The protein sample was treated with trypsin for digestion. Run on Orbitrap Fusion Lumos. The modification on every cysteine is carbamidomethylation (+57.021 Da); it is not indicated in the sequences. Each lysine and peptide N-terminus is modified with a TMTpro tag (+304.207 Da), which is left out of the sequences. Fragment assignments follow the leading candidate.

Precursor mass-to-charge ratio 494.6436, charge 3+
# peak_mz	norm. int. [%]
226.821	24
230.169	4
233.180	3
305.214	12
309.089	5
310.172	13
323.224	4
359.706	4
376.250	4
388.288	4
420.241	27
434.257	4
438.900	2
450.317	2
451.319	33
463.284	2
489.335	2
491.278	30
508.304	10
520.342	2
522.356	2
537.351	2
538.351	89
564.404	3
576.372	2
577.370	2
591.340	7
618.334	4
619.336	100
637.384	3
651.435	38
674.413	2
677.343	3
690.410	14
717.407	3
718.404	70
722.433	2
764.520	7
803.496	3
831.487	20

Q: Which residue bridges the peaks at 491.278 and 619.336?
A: A residue mass of 128.059, that of glutamine (Q), matches the observed gap of 128.058.

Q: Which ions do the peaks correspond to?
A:
305.214 intact tag
420.241 b1
451.319 y1
463.284 a2
491.278 b2
520.342 y2-18
538.351 y2
591.340 a3
619.336 b3
651.435 y3
690.410 a4
718.404 b4
764.520 y4
803.496 a5
831.487 b5

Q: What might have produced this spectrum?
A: {"N(+0.98)AQVLISK": "99%"}

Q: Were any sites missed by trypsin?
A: Count: 0.

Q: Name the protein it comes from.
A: Porin (Bd0425, Q6MQN6), residues 61 to 68.

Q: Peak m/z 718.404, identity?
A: mz=718.404; ion=b4; description=the first 4 residues (NAQV), charge 1+